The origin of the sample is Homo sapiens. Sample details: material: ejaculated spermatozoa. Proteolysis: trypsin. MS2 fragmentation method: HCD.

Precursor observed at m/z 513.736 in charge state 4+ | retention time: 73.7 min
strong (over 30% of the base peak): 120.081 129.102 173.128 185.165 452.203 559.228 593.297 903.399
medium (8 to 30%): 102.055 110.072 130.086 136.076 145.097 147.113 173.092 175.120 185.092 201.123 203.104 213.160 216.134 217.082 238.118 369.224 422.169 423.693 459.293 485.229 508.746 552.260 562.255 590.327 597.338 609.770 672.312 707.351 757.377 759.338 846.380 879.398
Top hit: SKDATTETDSLGSSLHC(cam)DK
Conf.: near certain, 99%
Modified residues: carbamidomethylation on C17
Elemental formula: C81H134N24O36S
Monoisotopic mass: 2050.9113 Da
Matched intensity: 51%
Cleavages seen: 11 of 18
Protein match: Fibrous sheath-interacting protein 2 (FSIP2, Q5CZC0)
Location: 660-678
Annotation: y1 (147.113) | y3 (422.169) | y4 (559.228) | y5 (672.312) | y6 (759.338) | y7 (846.380) | y7++ (423.693) | y8 (903.399) | y8++ (452.203) | y9++ (508.746) | y10++ (552.260) | y11++ (609.770) | b2 (216.134) | y1-H2O (129.102) | y1-NH3 (130.086) | b5-H2O (485.229) | immonium E (102.055) | immonium H (110.072)